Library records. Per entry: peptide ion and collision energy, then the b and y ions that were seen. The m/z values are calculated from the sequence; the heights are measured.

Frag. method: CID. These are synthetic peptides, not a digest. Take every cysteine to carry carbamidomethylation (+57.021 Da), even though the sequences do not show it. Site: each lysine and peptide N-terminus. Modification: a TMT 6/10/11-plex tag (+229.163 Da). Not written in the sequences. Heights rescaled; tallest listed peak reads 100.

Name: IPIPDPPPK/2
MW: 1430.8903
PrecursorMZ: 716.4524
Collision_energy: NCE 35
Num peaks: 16
334.221 4 y4^2
343.254 28 b1
376.276 12 y1
440.307 3 b2
473.328 9 y2
545.329 9 y8^2
553.391 8 b3
570.381 3 y3
650.444 1 b4
667.434 100 y4
765.471 78 b5
862.524 3 b6
879.514 3 y6
959.576 2 b7
1056.629 2 b8
1089.651 12 y8

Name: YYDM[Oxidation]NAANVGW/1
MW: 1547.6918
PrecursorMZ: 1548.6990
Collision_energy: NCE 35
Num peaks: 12
556.297 5 b2
617.304 1 y6
671.324 49 b3
818.359 3 b4
878.383 3 y8
932.402 9 b5
1003.439 18 b6
1074.476 23 b7
1156.473 1 y10
1188.519 49 b8
1287.588 100 b9
1344.609 33 b10

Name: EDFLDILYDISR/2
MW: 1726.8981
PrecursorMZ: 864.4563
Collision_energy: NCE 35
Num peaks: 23
262.151 2 y2
359.213 9 b1
375.235 69 y3
474.240 31 b2
490.262 23 y4
621.308 7 b3
627.840 2 y10^2
653.325 7 y5
685.354 3 y11^2
734.392 8 b4
766.409 6 y6
849.419 100 b5
879.493 47 y7
962.503 25 b6
994.520 6 y8
1075.587 27 b7
1107.604 5 y9
1238.651 15 b8
1254.673 26 y10
1353.678 72 b9
1369.700 5 y11
1466.762 5 b10
1553.794 6 b11

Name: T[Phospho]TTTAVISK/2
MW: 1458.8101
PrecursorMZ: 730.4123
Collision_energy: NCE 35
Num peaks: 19
376.276 31 y1
411.184 34 b1
424.276 1 y6^2
463.308 55 y2
474.800 1 y7^2
512.232 5 b2
525.324 3 y8^2
576.392 79 y3
613.280 5 b3
675.460 55 y4
714.327 9 b4
746.497 48 y5
785.364 9 b5
847.545 40 y6
884.433 37 b6
948.593 36 y7
997.517 30 b7
1049.640 100 y8
1084.549 4 b8

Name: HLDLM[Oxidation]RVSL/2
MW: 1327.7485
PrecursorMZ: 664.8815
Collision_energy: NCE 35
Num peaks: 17
367.229 12 b1
367.715 2 y6^2
428.233 2 b5^2
474.303 10 y4
480.313 8 b2
481.771 2 y8^2
506.284 16 b6^2
555.818 18 b7^2
595.340 100 b3
599.334 26 b8^2
621.339 6 y5
708.424 4 b4
734.423 58 y6
849.450 8 y7
855.460 2 b5
962.534 8 y8
1110.629 2 b7

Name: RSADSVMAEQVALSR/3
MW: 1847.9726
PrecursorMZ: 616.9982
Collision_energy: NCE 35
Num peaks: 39
175.119 1 y1
193.639 3 b1^2
223.640 5 y4^2
237.155 4 b2^2
262.151 7 y2
330.187 100 b4^2
373.703 23 b5^2
375.235 11 y3
386.271 1 b1
423.238 21 b6^2
446.272 45 y4
473.303 1 b2
488.758 46 b7^2
502.763 3 y9^2
524.276 52 b8^2
544.340 2 b3
545.341 44 y5
588.798 71 b9^2
595.814 11 y11^2
652.827 93 b10^2
653.327 11 y12^2
659.367 6 b4
673.399 44 y6
688.846 8 y13^2
702.361 42 b11^2
737.880 40 b12^2
746.399 6 b5
794.422 15 b13^2
802.442 39 y7
837.938 13 b14^2
845.468 24 b6
873.479 41 y8
976.508 11 b7
1004.519 17 y9
1047.545 5 b8
1103.588 3 y10
1176.588 4 b9
1190.620 34 y11
1304.647 1 b10

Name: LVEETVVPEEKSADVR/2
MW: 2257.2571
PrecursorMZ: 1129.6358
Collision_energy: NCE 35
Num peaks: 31
343.254 5 b1
442.323 6 b2
547.283 2 y5
571.365 13 b3
700.408 18 b4
779.936 4 y12^2
801.456 25 b5
844.457 4 y13^2
856.498 5 b11^2
900.014 5 b12^2
900.524 39 b6
904.541 15 y6
935.532 3 b13^2
958.512 6 y15^2
993.046 10 b14^2
999.592 77 b7
1033.584 14 y7
1042.580 10 b15^2
1162.627 3 y8
1225.688 6 b9
1259.679 100 y9
1354.730 8 b10
1358.748 34 y10
1457.816 14 y11
1558.864 15 y12
1687.906 11 y13
1711.988 2 b11
1799.020 3 b12
1816.949 9 y14
1916.017 9 y15
1985.084 84 b14